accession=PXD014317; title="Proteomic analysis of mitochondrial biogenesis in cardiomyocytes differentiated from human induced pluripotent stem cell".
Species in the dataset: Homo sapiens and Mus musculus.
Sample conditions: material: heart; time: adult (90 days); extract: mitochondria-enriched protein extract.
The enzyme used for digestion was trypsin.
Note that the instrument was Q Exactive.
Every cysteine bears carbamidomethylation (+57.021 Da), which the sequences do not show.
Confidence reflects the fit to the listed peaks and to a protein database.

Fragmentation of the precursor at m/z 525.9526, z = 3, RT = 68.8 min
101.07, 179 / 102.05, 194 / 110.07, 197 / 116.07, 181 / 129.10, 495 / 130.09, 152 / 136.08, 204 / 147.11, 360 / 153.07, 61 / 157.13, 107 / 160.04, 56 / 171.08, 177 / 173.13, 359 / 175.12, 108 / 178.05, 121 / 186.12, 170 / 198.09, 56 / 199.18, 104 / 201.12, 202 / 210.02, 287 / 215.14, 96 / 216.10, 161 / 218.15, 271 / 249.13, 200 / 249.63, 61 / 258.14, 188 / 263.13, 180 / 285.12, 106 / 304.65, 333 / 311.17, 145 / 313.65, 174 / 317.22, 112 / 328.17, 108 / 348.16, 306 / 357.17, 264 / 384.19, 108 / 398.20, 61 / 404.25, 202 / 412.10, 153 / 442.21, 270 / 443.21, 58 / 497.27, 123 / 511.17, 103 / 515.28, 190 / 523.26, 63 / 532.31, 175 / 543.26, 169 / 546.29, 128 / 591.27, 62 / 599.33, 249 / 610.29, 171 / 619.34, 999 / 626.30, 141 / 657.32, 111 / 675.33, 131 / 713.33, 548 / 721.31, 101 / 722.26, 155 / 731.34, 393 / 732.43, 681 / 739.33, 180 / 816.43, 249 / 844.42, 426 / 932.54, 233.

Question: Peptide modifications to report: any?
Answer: No.

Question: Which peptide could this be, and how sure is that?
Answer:
#1 RGNNTTSLLSQSVAK: 0.99

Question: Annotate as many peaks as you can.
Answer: 101.07 immonium Q; 129.10 y1-H2O; 130.09 y1-NH3; 147.11 y1; 198.09 internal-NT-H2O; 201.12 y2-NH3; 216.10 internal-NT; 218.15 y2; 258.14 y5-NH3²⁺; 263.13 b5-H2O²⁺; 313.65 b6-H2O²⁺; 317.22 y3; 328.17 b3; 357.17 b7-H2O²⁺; 404.25 y4; 442.21 b4; 515.28 y5-NH3; 532.31 y5; 543.26 b5; 619.34 y6; 626.30 b6-H2O; 713.33 b7-H2O; 731.34 b7; 732.43 y7; 816.43 a8; 844.42 b8; 932.54 y9

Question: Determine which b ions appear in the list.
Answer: b3, b4, b5, b7 and b8.

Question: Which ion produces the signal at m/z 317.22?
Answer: The ion y3 gives the peak at m/z 317.22; it corresponds to the last 3 residues (VAK), charge 1+.

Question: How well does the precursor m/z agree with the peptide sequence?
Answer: The m/z should be 525.9532 in theory, so the error is -1.1 ppm.

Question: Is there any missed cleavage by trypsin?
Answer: 1 altogether: after R1.